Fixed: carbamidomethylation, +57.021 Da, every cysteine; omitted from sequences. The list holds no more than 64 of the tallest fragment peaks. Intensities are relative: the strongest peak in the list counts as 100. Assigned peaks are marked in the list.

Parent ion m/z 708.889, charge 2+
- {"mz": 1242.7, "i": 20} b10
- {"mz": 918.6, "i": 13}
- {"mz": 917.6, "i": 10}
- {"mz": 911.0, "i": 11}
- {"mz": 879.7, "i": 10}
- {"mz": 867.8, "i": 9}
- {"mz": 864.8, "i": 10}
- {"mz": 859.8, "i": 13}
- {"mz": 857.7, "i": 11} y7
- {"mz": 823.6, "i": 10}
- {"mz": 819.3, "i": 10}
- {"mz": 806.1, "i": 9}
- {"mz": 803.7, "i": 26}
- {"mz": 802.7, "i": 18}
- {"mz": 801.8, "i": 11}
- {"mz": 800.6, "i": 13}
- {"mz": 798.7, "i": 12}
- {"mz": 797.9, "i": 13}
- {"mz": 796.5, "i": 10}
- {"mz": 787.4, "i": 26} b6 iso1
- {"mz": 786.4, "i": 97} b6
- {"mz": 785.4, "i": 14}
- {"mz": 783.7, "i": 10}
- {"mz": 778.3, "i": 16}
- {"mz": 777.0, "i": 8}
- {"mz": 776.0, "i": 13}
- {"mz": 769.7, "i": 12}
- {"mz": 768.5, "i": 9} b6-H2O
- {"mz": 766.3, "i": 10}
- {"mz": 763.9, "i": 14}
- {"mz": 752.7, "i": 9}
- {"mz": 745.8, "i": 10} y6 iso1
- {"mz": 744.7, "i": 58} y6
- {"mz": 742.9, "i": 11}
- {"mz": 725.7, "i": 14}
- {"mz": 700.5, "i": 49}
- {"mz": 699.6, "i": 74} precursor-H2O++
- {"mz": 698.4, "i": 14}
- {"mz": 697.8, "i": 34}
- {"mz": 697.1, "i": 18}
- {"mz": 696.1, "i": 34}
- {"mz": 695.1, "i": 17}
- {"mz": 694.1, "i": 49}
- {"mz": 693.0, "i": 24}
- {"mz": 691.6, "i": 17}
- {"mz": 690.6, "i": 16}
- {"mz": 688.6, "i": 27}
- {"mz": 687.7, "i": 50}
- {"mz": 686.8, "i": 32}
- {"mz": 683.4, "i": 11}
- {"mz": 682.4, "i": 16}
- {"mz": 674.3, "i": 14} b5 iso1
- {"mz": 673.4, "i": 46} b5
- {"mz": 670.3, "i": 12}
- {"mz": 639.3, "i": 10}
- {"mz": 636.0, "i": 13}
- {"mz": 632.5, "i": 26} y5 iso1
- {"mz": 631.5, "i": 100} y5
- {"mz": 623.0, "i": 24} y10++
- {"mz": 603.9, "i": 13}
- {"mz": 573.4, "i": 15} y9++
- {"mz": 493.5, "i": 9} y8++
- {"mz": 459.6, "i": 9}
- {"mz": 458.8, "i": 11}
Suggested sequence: (carb)-EVCQLLPFLVR, probability 0.85
Chemical formula: C64H105N17O17S | Intensity explained: 40% | Cleavages seen: 7 of 10 | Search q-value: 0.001 | Organism: Mus musculus | Precursor neutral mass: 1415.763 Da | Residues the ladder does not order: P7-V10

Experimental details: Species of origin: Mus musculus. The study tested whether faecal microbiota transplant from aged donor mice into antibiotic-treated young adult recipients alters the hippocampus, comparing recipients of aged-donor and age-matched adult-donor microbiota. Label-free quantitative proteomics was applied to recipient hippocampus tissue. Hippocampus total protein extracted, in-solution digested with trypsin/LysC; nanoLC C18 gradient 3–40% acetonitrile over 50 min, Orbitrap Fusion, data-dependent top-40 CID/HCD; MaxQuant label-free quantification. Protein digestion was performed with trypsin. Note that the data were acquired on Orbitrap Fusion ETD with CID fragmentation. Fragment tolerance: 0.5 m/z.